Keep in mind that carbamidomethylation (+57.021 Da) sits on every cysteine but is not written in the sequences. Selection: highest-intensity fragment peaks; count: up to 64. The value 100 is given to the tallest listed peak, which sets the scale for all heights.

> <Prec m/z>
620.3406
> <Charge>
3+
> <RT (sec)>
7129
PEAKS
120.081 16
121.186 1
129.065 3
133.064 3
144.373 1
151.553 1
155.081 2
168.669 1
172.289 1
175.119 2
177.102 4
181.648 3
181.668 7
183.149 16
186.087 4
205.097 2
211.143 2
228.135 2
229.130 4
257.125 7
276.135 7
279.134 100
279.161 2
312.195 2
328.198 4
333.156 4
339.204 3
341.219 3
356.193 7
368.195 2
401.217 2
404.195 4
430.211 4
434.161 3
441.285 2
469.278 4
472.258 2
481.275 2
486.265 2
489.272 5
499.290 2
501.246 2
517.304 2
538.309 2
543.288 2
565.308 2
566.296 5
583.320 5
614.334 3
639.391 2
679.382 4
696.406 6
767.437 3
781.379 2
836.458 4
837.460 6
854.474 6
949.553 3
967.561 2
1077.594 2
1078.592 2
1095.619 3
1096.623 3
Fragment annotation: 279.134 [y2]; 183.149 [int(PI-28)]; 120.081 [immonium F]; 356.193 [b5]; 257.125 [b4]; 276.135 [int(FQ)]; 854.474 [b10]; 696.406 [b8]; 566.296 [b7-17]; 583.320 [b7]; 489.272 [y4]; 229.130 [a4]; 177.102 [int(GF-28)]; 404.195 [int(AGFQ)]; 333.156 [int(GFQ)]; 836.458 [b10-18]; 430.211 [int(GFQP)]; 328.198 [a5]; 186.087 [b3]; 469.278 [b6]; 679.382 [b8-17]; 339.204 [int(QPI)]; 1096.623 [b13+i]; 767.437 [b9]; 614.334 [precursor-18(3+)]; 1095.619 [b13]; 129.065 [b2]; 341.219 [int(LNI)]; 949.553 [b11-18]; 441.285 [a6]; 1078.592 [b13-17]; 211.143 [int(PI)]; 565.308 [b7-18]; 1077.594 [b13-18]; 967.561 [b11]; 205.097 [int(GF)]; 228.135 [int(LN)]
ID: GAGAVLNIASIAGFQPIPY
Match confidence: 99%
Could also be: none found
Mass error: +0.6 ppm | Cleavages seen: 13 of 18 | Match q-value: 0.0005 | From protein: Possible ketoacyl reductase (Rv1544, Q10782) | Location: 135-153 | Protein's organism: Mycobacterium tuberculosis | Neutral mass: 1858.000 Da | Order not fixed by the main ion series: G1-A2, A12-G13, F14-Q15, P16-I17, P18-Y19

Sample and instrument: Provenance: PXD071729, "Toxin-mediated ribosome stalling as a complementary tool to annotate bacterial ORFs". Organism of origin: Mycobacterium tuberculosis H37Rv. Digest: trypsin. Instrument of acquisition: Orbitrap Eclipse.